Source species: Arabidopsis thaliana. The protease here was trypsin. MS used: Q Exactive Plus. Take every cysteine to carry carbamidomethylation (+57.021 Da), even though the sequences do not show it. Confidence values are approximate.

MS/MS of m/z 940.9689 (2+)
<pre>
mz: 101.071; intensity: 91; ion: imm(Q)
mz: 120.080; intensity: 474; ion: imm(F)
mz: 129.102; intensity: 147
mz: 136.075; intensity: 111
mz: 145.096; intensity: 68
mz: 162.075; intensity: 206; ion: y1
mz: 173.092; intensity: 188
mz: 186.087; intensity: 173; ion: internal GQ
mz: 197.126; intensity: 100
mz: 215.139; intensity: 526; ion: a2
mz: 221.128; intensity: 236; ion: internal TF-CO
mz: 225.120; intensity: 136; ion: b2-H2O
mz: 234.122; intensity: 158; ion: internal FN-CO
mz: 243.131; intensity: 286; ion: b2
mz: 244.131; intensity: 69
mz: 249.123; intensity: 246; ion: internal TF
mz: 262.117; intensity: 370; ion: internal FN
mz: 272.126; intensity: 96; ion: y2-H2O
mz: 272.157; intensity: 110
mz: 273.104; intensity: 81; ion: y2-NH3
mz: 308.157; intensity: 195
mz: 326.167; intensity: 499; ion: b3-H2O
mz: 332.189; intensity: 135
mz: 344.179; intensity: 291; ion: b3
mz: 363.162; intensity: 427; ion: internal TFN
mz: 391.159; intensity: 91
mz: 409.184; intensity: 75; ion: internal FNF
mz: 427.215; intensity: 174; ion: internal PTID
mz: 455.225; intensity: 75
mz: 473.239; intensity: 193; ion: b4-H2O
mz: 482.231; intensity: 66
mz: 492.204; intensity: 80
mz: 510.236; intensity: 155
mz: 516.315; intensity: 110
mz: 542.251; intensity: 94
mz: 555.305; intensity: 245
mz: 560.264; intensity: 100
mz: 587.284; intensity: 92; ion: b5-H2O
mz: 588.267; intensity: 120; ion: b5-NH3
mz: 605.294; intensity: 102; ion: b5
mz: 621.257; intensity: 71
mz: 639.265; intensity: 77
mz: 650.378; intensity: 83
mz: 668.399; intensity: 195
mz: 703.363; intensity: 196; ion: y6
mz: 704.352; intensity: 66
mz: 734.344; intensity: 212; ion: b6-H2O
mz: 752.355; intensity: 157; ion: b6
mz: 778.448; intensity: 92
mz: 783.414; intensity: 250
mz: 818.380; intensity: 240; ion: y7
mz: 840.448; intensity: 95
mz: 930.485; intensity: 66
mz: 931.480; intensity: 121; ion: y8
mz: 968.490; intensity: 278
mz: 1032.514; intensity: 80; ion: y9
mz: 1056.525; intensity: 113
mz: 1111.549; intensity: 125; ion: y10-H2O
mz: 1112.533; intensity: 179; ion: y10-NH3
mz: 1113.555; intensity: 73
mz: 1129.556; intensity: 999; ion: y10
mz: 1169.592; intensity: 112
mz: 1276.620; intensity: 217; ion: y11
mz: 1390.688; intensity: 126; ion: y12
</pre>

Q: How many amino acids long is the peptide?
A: A total of 16 residues.

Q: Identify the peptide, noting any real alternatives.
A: EITFNFPTIDKLDGQE(me) [probable, 90%]

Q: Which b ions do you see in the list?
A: b2, b3, b5 and b6.

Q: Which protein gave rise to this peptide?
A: Ribulose bisphosphate carboxylase large chain (rbcL, O03042), residues 464 to 479.

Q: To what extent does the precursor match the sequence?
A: The deviation from the calculated m/z of 940.9675 is +1.5 ppm.

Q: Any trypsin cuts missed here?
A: 1: after K11.